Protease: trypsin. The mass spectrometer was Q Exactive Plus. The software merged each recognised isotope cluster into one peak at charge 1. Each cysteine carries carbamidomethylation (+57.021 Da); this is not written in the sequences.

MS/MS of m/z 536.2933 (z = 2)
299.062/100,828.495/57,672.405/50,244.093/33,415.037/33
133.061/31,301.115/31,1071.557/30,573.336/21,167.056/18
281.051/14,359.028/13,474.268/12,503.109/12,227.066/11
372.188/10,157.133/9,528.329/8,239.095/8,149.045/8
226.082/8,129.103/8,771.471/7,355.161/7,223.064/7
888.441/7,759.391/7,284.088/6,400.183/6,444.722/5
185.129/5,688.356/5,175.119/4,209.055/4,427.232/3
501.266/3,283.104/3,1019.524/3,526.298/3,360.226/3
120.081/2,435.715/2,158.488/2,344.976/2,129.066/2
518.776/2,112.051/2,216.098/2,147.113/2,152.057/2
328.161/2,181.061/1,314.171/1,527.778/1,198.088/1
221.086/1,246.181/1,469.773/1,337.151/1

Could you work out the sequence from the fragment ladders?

The precursor's neutral mass is 1070.572 Da, given m/z 536.2933 and charge 2+.

The y ions, taken from the C-terminus, build up from water plus a proton (19.018):
y1 147.113: +128.095 = K
y2 246.181: +99.068 = V
y3 360.226: +114.045 = N
y4 474.268: +114.042 = N
y5 573.336: +99.068 = V
y6 672.405: +99.069 = V
y7 771.471: +99.066 = V
y8 828.495: +57.024 = G
From: last y ion; to: whole peptide (MH+); difference: 243.08 = possibly D + Q, or E + N, or G + W

b ions in order from the N-terminus, measured from a proton (1.007):
b2 244.093: +243.086 = possibly D + Q, or E + N, or G + W
b3 301.115: +57.022 = G
b4 400.183: +99.068 = V

Sequence with mass gaps: {243.086}GVVVNNVK.

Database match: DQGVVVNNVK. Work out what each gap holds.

DQ weighs 243.086, for the gap of 243.086.
Whole peptide: calculated 1070.572 Da, measured 1070.572.

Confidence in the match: confident, 99%
Peaks accounted for:
m/z 147.113: y(1)
m/z 246.181: y(2)
m/z 360.226: y(3)
m/z 474.268: y(4)
m/z 573.336: y(5)
m/z 672.405: y(6)
m/z 771.471: y(7)
m/z 828.495: y(8)
m/z 244.093: b(2)
m/z 301.115: b(3)
m/z 400.183: b(4)
m/z 129.103: y(1)-H2O
m/z 226.082: b(2)-H2O
m/z 227.066: b(2)-NH3
m/z 283.104: b(3)-H2O
m/z 284.088: b(3)-NH3
m/z 216.098: a(2)
m/z 372.188: a(4)
m/z 527.778: precursor-NH3^2
m/z 328.161: internal VNN
m/z 427.232: internal VVNN